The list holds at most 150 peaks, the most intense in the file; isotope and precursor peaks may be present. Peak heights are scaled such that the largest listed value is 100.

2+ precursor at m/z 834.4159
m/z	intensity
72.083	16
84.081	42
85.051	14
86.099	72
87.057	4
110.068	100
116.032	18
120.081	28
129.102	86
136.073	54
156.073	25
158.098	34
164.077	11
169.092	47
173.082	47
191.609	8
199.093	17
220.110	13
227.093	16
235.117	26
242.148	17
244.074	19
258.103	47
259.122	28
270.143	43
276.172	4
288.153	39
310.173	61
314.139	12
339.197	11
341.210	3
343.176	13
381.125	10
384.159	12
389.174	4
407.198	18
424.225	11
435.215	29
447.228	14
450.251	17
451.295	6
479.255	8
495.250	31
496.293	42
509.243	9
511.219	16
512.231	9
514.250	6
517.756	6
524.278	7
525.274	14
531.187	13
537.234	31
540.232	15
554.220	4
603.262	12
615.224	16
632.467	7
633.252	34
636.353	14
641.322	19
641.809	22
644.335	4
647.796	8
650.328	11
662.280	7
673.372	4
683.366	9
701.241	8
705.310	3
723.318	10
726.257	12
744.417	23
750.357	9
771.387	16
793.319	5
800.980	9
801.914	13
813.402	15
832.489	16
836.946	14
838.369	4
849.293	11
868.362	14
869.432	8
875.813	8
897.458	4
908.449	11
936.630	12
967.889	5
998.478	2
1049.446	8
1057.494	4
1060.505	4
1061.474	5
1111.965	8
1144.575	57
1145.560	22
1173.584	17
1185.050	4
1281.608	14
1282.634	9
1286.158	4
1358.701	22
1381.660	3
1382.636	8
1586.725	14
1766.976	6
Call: SSLVHPEFYIANYK - good, 90%
Elemental formula: C79H114N18O22
Calculated monoisotopic mass: 1666.8355 Da
Cleavages seen: 9 of 13
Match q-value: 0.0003
Protein: Uncharacterized protein LOC102654965 (102654965, A0A7M7IKL3)
Location: 122-135
Protein's organism: Apis mellifera
Measured neutral mass: 1666.817 Da
Order taken from the database: S1-L3, P6-E7, Y13-K14
Labelled peaks: 310.17 (y2) | 424.23 (y3) | 495.25 (y4) | 771.39 (y6) | 1144.58 (y9) | 1281.61 (y10) | 641.32 (y10++) | 288.15 (b3) | 524.28 (b5) | 750.36 (b7) | 897.46 (b8) | 1060.51 (b9) | 1173.58 (b10) | 1358.70 (b12) | 129.10 (y1-H2O) | 407.20 (y3-NH3) | 270.14 (b3-H2O) | 869.43 (a8) | 511.22 (int(HPEF)) | 537.23 (int(PEFY)) | 72.08 (imm V) | 84.08 (imm K-NH3) | 86.10 (imm L/I) | 87.06 (imm N) | 110.07 (imm H) | 120.08 (imm F) | 136.07 (imm Y) | 512.23 (int(HPEF) isotope) | 1145.56 (y9 isotope)

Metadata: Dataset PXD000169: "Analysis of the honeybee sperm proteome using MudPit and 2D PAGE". Sample from Apis mellifera. Experimental condition: material: sperm; time: adult male, 2-3 weeks after emergence; method: MudPIT, strong cation exchange then C18, Agilent QTOF. Proteolysis was carried out with trypsin.